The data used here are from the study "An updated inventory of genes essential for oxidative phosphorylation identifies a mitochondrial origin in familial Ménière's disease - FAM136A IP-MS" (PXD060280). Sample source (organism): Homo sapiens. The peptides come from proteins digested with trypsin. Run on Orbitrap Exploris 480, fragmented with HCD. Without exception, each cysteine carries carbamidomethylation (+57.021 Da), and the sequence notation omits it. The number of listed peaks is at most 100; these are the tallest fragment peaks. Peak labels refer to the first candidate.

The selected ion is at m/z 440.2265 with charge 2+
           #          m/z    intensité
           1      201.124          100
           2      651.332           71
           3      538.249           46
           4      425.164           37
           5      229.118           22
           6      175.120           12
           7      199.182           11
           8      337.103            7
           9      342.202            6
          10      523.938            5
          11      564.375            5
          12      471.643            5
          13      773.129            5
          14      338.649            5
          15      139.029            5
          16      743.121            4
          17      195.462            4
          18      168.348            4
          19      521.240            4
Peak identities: {"a2": 201.124, "b2": 229.118, "b3": 342.202, "y3": 425.164, "y4": 538.249, "y5": 651.332}
ID: DILIQYD, likely, 80%